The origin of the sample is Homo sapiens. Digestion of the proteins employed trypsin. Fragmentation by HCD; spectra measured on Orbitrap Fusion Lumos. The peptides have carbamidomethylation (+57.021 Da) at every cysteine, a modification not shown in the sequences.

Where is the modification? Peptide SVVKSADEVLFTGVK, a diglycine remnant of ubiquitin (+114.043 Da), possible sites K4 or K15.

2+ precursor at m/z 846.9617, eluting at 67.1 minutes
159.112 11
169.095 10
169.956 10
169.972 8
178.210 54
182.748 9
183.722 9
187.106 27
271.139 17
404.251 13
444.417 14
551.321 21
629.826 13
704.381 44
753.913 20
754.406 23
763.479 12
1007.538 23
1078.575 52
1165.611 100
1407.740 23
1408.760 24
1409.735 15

So it is K4: SVVK[+114.0429]SADEVLFTGVK. On the basis of y9 at 1007.538, y10 at 1078.575 and y11 at 1165.611, the site that fits is K4, not K15.

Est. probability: 0.99
Assignments: 1165.61 y11 | 1078.58 y10 | 704.38 y12^2 | 187.11 b2 | 1407.74 y12 | 1007.54 y9 | 551.32 y5 | 753.91 y13^2 | 404.25 y4 | 763.48 y7 | 159.11 a2 | 169.10 b2-18